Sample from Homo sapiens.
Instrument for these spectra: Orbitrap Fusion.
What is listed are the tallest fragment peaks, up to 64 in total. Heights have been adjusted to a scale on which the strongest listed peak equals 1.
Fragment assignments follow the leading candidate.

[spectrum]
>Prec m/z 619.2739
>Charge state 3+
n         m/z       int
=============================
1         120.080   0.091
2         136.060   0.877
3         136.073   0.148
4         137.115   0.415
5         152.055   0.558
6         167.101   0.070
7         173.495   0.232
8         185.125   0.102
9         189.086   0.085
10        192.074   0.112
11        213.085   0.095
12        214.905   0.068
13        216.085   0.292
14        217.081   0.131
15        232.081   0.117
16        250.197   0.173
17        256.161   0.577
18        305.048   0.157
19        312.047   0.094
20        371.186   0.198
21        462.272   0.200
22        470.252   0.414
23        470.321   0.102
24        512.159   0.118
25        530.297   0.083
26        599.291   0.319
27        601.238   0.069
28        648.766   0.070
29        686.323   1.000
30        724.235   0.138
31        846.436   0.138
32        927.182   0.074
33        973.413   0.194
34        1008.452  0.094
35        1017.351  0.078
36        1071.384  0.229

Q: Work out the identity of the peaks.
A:
185.125 y1
189.086 internal-SE-CO
213.085 internal-PD
217.081 internal-SE
250.197 b2
256.161 y2
371.186 y3
462.272 b4
470.252 y4
599.291 y5
648.766 y12-H3PO4++
686.323 y6
973.413 b9-H3PO4
1071.384 b9

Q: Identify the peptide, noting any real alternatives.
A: K(+8.01)IPDPDS(+79.97)DDVSEVDAR(+10.01) (firm)